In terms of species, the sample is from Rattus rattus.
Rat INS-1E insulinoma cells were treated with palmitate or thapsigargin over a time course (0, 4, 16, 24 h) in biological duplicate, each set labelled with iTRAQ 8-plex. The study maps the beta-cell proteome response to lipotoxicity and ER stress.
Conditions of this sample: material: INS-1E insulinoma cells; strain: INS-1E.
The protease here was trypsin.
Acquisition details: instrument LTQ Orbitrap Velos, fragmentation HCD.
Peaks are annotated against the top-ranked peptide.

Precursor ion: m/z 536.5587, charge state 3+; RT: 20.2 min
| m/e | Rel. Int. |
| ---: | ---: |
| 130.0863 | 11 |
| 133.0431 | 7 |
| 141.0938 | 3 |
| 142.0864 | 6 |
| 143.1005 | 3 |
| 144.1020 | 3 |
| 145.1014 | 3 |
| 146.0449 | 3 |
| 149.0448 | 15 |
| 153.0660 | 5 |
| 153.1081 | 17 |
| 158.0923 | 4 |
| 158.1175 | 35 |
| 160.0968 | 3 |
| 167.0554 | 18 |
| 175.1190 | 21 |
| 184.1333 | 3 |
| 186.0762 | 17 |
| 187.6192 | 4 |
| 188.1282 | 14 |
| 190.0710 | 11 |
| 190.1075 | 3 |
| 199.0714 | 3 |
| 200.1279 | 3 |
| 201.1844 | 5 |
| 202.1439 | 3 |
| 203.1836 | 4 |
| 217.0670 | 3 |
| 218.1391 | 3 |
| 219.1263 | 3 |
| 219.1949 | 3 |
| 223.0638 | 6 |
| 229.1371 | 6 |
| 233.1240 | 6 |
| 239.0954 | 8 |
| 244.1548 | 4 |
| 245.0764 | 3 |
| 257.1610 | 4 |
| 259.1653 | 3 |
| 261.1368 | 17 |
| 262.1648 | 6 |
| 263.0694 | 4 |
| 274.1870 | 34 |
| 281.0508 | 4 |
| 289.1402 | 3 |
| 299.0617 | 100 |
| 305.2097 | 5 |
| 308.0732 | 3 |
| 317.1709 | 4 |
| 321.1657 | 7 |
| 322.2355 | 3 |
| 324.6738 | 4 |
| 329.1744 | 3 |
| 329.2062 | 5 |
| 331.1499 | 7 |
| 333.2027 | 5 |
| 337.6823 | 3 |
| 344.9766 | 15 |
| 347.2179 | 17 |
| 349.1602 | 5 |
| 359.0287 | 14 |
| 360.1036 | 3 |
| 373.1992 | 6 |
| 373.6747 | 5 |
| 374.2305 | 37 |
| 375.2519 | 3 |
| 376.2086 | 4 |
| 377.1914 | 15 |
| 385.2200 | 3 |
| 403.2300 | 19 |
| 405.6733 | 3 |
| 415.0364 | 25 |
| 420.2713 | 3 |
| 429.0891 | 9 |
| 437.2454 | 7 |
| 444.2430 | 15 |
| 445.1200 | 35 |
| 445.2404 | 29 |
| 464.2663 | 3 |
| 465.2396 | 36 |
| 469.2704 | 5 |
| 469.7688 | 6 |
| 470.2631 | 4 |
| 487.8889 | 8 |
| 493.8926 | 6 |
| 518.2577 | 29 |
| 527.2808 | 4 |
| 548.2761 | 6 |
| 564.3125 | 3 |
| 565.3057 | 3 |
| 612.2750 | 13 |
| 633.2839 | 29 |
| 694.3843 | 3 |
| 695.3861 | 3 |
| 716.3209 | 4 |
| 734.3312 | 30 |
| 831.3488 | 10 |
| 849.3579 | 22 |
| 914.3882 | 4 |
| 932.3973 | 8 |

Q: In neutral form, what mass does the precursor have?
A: It is 1606.654 Da, since (m/z − 1.00728) × 3 gives that value.

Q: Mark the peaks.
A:
175.1190: y1+
274.1870: y2+
403.2300: y3+
518.2577: y4+
633.2839: y5+
734.3312: y6+
849.3579: y7+
465.2396: b1+
612.2750: b2+
158.0923: y1-NH3+
257.1610: y2-NH3+
385.2200: y3-H2O+
716.3209: y6-H2O+
831.3488: y7-H2O+
932.3973: y8-CH4SO+
548.2761: b2-CH4SO+
437.2454: a1+
360.1036: internal DDE
133.0431: immonium C(cam)
305.2097: cleaved tag

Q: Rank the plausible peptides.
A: {"[iTRAQ8plex]-C[Carbamidomethyl]M[Oxidation]M[Oxidation]DTDDEVR": "secure"}

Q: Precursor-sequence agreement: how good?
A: The theoretical m/z is 536.5599, which gives an error of -2.3 ppm.

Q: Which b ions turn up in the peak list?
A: b1 and b2.

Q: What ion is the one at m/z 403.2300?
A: Ion: y3+. m/z: 403.2300. Corresponds to the last 3 residues (EVR), charge 1+.

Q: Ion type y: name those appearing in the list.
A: y1, y2, y3, y4, y5, y6 and y7.